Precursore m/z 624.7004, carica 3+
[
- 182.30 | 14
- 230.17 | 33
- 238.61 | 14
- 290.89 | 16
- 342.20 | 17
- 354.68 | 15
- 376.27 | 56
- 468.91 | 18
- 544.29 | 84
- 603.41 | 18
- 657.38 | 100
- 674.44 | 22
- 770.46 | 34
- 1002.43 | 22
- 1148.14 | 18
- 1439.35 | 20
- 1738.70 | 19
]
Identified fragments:
376.27: y1 +K(tmt)
603.41: y3 +NI
674.44: y4 +A
544.29: b3 +(tmt)-AEN
657.38: b4 +L
770.46: b5 +L
342.20: int(LLD)
230.17: tag ion
Possible sequences: {"(tmt)-AENLLLDAEANIK(tmt)": 0.99}
Calculated mass: 1871.0770 Da
Precursor error: +1.3 ppm
Bonds covered: 6 of 12
From protein: MAP/microtubule affinity-regulating kinase 4 (MARK4, Q96L34)
Location: 184-196
Organism: Homo sapiens
Measured neutral mass: 1871.079 Da
Order taken from the database: A1-N3, L6-E9, N11-I12

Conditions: The specimen is from Homo sapiens. Sample details: material: lysate mix of HEK293, K-562, HepG2 cells and placenta; method: kinobeads pull-down, TMT labelled. Proteins were proteolysed with trypsin.